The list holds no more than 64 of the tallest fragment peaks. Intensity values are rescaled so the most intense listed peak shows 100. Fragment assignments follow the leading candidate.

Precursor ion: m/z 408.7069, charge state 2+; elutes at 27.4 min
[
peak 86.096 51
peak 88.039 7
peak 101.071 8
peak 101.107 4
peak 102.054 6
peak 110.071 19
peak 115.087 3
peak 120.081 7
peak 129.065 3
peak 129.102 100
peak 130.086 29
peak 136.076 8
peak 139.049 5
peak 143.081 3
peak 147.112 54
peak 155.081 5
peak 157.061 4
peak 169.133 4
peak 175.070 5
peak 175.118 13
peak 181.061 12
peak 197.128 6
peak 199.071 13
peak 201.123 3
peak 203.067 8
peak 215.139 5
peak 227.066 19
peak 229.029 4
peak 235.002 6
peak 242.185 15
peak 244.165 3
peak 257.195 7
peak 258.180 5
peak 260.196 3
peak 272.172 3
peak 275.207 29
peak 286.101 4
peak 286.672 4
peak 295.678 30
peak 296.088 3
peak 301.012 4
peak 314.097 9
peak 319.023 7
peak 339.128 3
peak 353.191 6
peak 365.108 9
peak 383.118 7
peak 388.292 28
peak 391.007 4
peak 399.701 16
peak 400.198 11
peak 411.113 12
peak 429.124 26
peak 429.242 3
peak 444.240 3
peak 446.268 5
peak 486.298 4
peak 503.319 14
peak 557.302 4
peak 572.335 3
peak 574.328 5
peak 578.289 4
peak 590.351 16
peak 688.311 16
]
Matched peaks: 86.096: immonium L/I, 88.039: immonium D, 101.071: immonium Q, 101.107: immonium K, 129.102: y1-H2O, 130.086: y1-NH3, 147.112: y1, 199.071: a2, 227.066: b2, 257.195: y2-H2O, 258.180: y2-NH3, 275.207: y2, 286.672: y5-H2O^2, 295.678: y5^2, 353.191: y6^2, 399.701: p-H2O^2, 400.198: p-NH3^2, 572.335: y5-H2O, 590.351: y5
First choice: (pyro)-QDISDKK (leaning, 80%); or (pyro)-QDSIDKK (doubtful, 15%)
The peaks leave doubt about the order of one residue pair.

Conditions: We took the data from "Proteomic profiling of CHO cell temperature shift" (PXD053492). The sample is from Cricetulus griseus. Digestion enzyme: trypsin. Acquisition details: instrument Orbitrap Eclipse, fragmentation HCD.